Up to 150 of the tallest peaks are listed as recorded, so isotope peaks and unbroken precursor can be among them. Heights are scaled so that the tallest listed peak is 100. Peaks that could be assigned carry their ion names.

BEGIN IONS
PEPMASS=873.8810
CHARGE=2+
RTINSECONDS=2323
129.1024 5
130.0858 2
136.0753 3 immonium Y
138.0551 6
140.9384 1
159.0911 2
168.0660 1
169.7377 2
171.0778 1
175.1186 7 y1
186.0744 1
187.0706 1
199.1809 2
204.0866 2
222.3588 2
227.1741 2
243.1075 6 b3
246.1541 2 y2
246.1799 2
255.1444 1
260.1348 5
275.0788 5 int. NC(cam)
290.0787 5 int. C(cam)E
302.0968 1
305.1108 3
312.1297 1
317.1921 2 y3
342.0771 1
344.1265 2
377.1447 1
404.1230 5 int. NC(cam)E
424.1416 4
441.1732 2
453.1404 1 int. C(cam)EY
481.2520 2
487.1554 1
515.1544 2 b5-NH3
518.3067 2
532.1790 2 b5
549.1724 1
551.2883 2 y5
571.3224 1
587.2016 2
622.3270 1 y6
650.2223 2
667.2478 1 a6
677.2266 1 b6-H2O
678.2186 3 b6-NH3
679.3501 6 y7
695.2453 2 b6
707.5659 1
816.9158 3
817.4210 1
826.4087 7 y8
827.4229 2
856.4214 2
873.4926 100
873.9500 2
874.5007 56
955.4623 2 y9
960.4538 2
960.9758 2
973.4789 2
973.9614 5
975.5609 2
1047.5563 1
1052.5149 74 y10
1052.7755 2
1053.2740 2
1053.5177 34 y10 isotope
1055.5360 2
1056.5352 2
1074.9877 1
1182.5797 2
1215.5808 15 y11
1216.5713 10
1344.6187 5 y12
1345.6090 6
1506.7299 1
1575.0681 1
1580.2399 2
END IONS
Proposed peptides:
  GANC(cam)EYPEFGAAYAAR: 99%
PTMs: carbamidomethylation on C4; Calculated mass: 1745.7468 Da; Precursor error: +0.4 ppm; Cleavages seen: 12 of 15; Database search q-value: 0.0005; From protein: lysozyme (PSYICH_LOCUS11815, A0A9P0D9C3); Protein positions: 122-137; Precursor neutral mass: 1745.747 Da; Order taken from the database: G1-N3, A12-Y13

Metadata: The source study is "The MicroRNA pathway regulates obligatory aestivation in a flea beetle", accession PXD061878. organism=Psylliodes chrysocephalus. Recorded for this sample: material: whole body, adult females (pool of 4). Proteolytic enzyme: trypsin. Setup: Q Exactive, HCD.